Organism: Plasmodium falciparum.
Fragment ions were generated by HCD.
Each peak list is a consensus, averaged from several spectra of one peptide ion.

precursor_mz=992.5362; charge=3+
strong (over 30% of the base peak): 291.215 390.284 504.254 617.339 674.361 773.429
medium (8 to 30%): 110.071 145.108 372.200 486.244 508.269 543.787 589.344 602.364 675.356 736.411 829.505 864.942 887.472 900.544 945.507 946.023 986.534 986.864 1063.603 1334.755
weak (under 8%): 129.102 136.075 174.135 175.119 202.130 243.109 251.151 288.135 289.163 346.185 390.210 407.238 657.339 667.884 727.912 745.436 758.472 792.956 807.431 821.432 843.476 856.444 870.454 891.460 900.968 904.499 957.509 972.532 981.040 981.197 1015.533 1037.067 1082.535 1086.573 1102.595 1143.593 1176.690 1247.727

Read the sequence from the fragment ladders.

The precursor has m/z 992.5362 and charge 3+, which gives a neutral mass of 2974.587 Da.

Starting from water plus a proton (19.018), the y series reads from the C-terminus:
y1 291.215: +272.197 = K(+144.10)
y2 390.284: +99.069 = V
y4 602.364: +212.080 = maybe D + P; order not shown
y5 758.472: +156.108 = R
y6 829.505: +71.033 = A
y7 900.544: +71.039 = A
y8 1063.603: +163.059 = Y
y9 1176.690: +113.087 = L/I
y10 1247.727: +71.037 = A
y11 1334.755: +87.028 = S
MH+ - last y ion: 1640.84 = a gap, left open

b series, read from the N-terminus, beginning at a proton (1.007):
b1 202.130: +201.123 = G with the terminal +144.10
b2 289.163: +87.033 = S
b3 390.210: +101.047 = T
b4 504.254: +114.044 = N
b5 617.339: +113.085 = L/I
b6 674.361: +57.022 = G
b7 773.429: +99.068 = V
b8 887.472: +114.043 = N
b9 1015.533: +128.061 = Q
b10 1086.573: +71.040 = A
b11 1143.593: +57.020 = G

Between the cleavages of b 1143.593 and y 1334.755, by the precursor mass: 498.25 = a gap, left open

From these steps alone: [iTRAQ4plex]-GSTNLGVNQAG[498.25 Da]SALYAAR[212.080 Da]VK[iTRAQ4plex]. L stands for leucine or isoleucine, which have the same mass.

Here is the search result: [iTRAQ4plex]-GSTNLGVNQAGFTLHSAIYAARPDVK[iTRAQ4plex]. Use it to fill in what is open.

FTLH weighs 498.259, for the gap of 498.25.
PD weighs 212.080, for the gap of 212.080.
Peptide mass: 2974.587 Da (calculated).

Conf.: almost certain, 99%
Fragment matches:
m/z 110.071: immonium H
m/z 136.075: immonium Y
m/z 145.108: cleaved tag
m/z 174.135: a1
m/z 202.130: b1
m/z 243.109: int. NQ
m/z 251.151: int. LH
m/z 289.163: b2
m/z 291.215: y1
m/z 372.200: b3-H2O
m/z 390.210: b3
m/z 390.284: y2
m/z 486.244: b4-H2O
m/z 504.254: b4
m/z 589.344: a5
m/z 602.364: y4
m/z 617.339: b5
m/z 657.339: b6-NH3
m/z 667.884: y11(2+)
m/z 674.361: b6
m/z 675.356: b6 13C
m/z 736.411: y12(2+)
m/z 745.436: a7
m/z 758.472: y5
m/z 773.429: b7
m/z 792.956: y13(2+)
m/z 821.432: b15(2+)
m/z 829.505: y6
m/z 843.476: y14(2+)
m/z 864.942: b16(2+)
m/z 870.454: b8-NH3
m/z 887.472: b8
m/z 891.460: b17-H2O(2+)
m/z 900.544: y7
m/z 972.532: y17-NH3(2+)
m/z 981.040: y17(2+)
m/z 986.534: prec-H2O(3+)
m/z 986.864: prec-NH3(3+)
m/z 1015.533: b9
m/z 1063.603: y8
m/z 1086.573: b10
m/z 1143.593: b11
m/z 1176.690: y9
m/z 1247.727: y10
m/z 1334.755: y11